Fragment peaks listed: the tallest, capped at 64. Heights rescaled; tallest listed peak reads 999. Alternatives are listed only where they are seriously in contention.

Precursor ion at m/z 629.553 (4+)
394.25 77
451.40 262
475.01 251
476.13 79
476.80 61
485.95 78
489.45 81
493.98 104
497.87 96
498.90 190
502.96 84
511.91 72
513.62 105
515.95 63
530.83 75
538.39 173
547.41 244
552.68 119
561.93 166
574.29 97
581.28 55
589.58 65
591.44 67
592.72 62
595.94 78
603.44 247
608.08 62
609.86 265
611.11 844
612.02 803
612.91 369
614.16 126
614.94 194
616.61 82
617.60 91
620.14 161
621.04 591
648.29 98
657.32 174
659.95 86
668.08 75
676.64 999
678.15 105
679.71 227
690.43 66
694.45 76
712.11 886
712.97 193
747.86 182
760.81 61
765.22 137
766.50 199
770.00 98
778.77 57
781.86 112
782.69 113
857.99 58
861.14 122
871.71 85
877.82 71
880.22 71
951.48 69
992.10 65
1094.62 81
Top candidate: ATVHAEGGGGGGAAAGGGGHQRPQSAGSR
Confidence: 90%
Alternative assignments: none
Modifications: none | Molecular formula: C99H159N41O37 | Calculated mass: 2514.1821 Da | Intensity explained: 42% | Backbone bonds with an ion: 8 of 28 | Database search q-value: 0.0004 | Observed mass: 2514.183 Da | Order not shown by the fragments: A1-T2, V3-G7, G17-H20, Q21-R29
Peak assignments: 451.40 [y(14)+++], 475.01 [y(15)+++], 493.98 [y(9)++], 498.90 [y(16)+++], 511.91 [b(13)++], 538.39 [b(14)-H2O++], 547.41 [b(14)++], 611.11 [b(16)++], 617.60 [y(22)+++], 648.29 [b(7)-H2O+ or y(13)++], 676.64 [y(14)++], 712.11 [y(15)++], 747.86 [y(16)++], 765.22 [b(20)++], 781.86 [y(27)+++], 951.48 [b(12)+]

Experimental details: Sample origin: Selaginella moellendorffii. Conditions of this sample: run type: fraction series; material: green tissue; extract: native protein extract, size exclusion chromatography; fraction: SEC fraction 05. Digestion protease: trypsin. These spectra were measured on Orbitrap Fusion Lumos. Fragment m/z values are accurate only to about 0.5.